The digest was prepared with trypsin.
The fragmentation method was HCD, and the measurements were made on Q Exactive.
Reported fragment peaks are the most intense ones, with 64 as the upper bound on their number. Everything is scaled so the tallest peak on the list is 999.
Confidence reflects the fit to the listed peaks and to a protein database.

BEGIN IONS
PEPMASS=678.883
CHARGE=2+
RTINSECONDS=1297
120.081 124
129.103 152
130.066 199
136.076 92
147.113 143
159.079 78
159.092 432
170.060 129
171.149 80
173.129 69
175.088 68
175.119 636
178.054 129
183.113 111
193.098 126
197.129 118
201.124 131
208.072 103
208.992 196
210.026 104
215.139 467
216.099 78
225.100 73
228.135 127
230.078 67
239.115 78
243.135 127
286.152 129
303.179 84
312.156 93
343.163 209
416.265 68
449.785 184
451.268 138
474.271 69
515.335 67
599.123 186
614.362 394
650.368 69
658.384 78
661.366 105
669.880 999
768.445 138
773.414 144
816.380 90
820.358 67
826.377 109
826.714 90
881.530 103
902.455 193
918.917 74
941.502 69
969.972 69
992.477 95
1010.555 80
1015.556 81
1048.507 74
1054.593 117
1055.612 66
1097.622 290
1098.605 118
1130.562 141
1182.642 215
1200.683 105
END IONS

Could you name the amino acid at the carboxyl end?
Arginine [R].

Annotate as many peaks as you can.
173.129 (int IS-CO); 175.119 (y1); 183.113 (int IS-H2O); 201.124 (int IS); 215.139 (a2); 228.135 (int LN); 243.135 (b2); 286.152 (y2-NH3); 303.179 (y2); 312.156 (b3-H2O); 416.265 (y3); 449.785 (y7++); 515.335 (y4); 614.362 (y10++); 669.880 (precursor-H2O++); 768.445 (y6-NH3); 881.530 (y7-NH3); 941.502 (b8); 1054.593 (b9); 1097.622 (y9-NH3); 1182.642 (b10)

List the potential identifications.
* EISELNRVIQR: 0.99

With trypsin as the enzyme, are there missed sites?
It contains 1, located after R7.

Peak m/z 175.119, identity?
Peak m/z 175.119 -> y1: the last residue (R), charge 1+.

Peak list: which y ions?
y1, y2, y3, y4, y7 and y10.